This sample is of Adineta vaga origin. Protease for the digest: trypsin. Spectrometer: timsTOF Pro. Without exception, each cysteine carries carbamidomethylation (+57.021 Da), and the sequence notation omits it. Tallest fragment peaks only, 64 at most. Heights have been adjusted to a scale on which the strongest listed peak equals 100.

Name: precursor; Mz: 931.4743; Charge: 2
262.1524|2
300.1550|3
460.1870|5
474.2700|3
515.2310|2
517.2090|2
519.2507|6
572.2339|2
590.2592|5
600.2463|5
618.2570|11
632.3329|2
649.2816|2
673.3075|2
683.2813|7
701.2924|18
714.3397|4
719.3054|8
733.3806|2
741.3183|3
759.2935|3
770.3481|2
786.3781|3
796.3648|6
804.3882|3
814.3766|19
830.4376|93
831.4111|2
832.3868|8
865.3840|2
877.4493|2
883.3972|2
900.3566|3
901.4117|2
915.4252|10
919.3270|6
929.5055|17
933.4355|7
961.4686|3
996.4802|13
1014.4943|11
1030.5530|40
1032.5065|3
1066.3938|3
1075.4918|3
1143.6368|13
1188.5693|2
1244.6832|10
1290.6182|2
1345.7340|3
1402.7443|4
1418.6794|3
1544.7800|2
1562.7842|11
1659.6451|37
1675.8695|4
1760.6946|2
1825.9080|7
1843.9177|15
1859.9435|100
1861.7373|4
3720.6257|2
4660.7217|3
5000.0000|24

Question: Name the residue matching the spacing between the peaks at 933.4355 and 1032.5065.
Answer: Here the gap is 99.0710, a match for valine (V) with its residue mass of 99.0684.

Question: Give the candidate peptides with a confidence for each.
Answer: DALCGTTITVPTLEQSR - 99%

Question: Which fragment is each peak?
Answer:
m/z 262.1524: y2
m/z 300.1550: b3
m/z 460.1870: b4
m/z 517.2090: b5
m/z 519.2507: y4
m/z 590.2592: a6
m/z 600.2463: b6-H2O
m/z 618.2570: b6
m/z 632.3329: y5
m/z 701.2924: b7-H2O
m/z 719.3054: b7
m/z 733.3806: y6
m/z 804.3882: a8
m/z 814.3766: b8-H2O
m/z 830.4376: y7
m/z 832.3868: b8
m/z 915.4252: b9-H2O
m/z 929.5055: y8
m/z 933.4355: b9
m/z 1014.4943: b10-H2O
m/z 1030.5530: y9
m/z 1032.5065: b10
m/z 1143.6368: y10
m/z 1244.6832: y11
m/z 1345.7340: y12
m/z 1402.7443: y13
m/z 1544.7800: y14-H2O
m/z 1562.7842: y14
m/z 1675.8695: y15

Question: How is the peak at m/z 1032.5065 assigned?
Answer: The signal at m/z 1032.5065 is annotated b10: the first 10 residues (DALCGTTITV), charge 1+.